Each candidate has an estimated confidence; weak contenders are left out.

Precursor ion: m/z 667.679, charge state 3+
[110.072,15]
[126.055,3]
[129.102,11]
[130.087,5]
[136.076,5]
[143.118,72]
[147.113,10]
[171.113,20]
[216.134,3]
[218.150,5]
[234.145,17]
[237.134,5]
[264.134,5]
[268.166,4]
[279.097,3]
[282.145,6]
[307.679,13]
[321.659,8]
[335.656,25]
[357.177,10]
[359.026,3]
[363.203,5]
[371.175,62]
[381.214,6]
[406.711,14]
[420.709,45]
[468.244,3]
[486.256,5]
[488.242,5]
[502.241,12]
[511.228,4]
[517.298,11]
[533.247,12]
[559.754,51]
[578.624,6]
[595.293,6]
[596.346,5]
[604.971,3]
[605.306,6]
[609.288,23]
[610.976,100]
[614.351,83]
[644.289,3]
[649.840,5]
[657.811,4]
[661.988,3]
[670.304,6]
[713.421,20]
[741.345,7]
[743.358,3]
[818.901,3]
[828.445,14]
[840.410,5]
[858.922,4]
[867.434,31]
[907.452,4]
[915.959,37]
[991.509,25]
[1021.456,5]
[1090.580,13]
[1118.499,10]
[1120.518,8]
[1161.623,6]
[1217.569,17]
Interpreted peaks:
y1 +K: 147.113
y2 +S: 234.145
y5 +PSV: 517.298
y6 +P: 614.351
y6++: 307.679
y7 +V: 713.421
y8 +D: 828.445
y9 +Y: 991.509
y10 +V: 1090.580
y11 +A: 1161.623
y12++ +H: 649.840
y15++ +SNH: 818.901
y16++ +P: 867.434
y16+++: 578.624
y17++ +P: 915.959
y17+++: 610.976
b2 +GL: 171.113
b3 +P: 268.166
b8: 840.410
b8++: 420.709
y1-H2O: 129.102
y1-NH3: 130.087
y2-H2O: 216.134
y6-H2O: 596.346
y16-NH3++: 858.922
y17-NH3++: 907.452
a2: 143.118
int. PPS-H2O: 264.134
int. YD: 279.097
int. PPS: 282.145
int. VPPS: 381.214
int. PPSVS: 468.244
int. PPSNH: 533.247
int. PSNHHA: 644.289
int. PPSNHH: 670.304
imm(H): 110.072
imm(Y): 136.076
Peptide matches:
  GLPPSNHHAVYDVPPSVSK [very strong, 99%]
Modified residues: none
Formula: C90H137N25O27
Theoretical neutral mass: 2000.0116 Da
Explained intensity: 67%
Cleavages seen: 13 of 18
Organism: Homo sapiens

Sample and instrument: Sample source (organism): Homo sapiens. The sample: strain: HUVEC; material: endothelial cell lysate immunoprecipitate; treatment: untreated; time: 0 min; method: nanoLC-MS/MS Q Exactive, label-free DDA. The protease used was trypsin. Fragmentation by HCD.